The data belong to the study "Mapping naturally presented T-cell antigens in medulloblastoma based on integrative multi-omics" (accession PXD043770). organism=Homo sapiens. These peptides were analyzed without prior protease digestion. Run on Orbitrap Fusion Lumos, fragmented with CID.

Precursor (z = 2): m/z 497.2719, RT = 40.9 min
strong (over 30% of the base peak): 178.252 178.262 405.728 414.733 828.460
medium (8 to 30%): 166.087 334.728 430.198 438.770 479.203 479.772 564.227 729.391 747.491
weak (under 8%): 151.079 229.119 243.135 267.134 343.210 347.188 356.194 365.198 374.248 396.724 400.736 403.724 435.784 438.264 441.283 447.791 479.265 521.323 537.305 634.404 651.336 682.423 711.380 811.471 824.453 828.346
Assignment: RSVPTSTVF, probability 90%
Modified residues: none; Calculated mass: 992.5291 Da; Precursor mass error: +0.2 ppm; Explained intensity: 54%; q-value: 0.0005; Protein: Transketolase (TKT, P29401); Residues: 438-446; Protein's organism: Homo sapiens; Neutral mass: 992.529 Da; Stretches of unproven order: R1-V3, P4-T7
Assigned peaks: y1 = 166.087; y6 = 651.336; b3 = 343.210; b7 = 729.391; b7++ = 365.198; b8 = 828.460; b8++ = 414.733; b7-H2O = 711.380; b7-H2O++ = 356.194; b8-H2O++ = 405.728